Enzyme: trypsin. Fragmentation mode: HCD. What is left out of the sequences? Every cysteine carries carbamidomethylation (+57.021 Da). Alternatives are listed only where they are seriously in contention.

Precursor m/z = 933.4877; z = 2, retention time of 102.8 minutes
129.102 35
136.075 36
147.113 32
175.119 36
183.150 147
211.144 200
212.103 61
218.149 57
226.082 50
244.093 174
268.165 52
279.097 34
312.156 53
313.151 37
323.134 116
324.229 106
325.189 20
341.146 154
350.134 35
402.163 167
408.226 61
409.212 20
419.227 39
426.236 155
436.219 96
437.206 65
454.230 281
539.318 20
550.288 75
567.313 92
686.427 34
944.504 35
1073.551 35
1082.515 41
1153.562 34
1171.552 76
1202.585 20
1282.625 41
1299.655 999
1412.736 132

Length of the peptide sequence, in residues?
16 amino acid residues.

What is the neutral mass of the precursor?
1864.961 Da [(m/z − 1.00728) × 2].

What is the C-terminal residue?
Lysine, written K.

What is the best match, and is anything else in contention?
1. ENPLLPEEEEQRAIAK	confident, 99%

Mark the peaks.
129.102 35 y1-H2O
136.075 36 ?
147.113 32 y1
175.119 36 ?
183.150 147 internal-PL-CO
211.144 200 internal-PL
212.103 61 internal-NP
218.149 57 y2
226.082 50 b2-H2O
244.093 174 b2
268.165 52 ?
279.097 34 ?
312.156 53 ?
313.151 37 a3
323.134 116 b3-H2O
324.229 106 internal-PLL
325.189 20 internal-NPL
341.146 154 b3
350.134 35 ?
402.163 167 ?
408.226 61 ?
409.212 20 ?
419.227 39 ?
426.236 155 a4
436.219 96 b4-H2O
437.206 65 b4-NH3
454.230 281 b4
539.318 20 a5
550.288 75 b5-NH3
567.313 92 b5
686.427 34 y6
944.504 35 y8
1073.551 35 y9
1082.515 41 ?
1153.562 34 ?
1171.552 76 ?
1202.585 20 y10
1282.625 41 y11-NH3
1299.655 999 y11
1412.736 132 y12

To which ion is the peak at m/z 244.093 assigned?
The ion observed at m/z 244.093 is b2. It represents the first 2 residues (EN), charge 1+.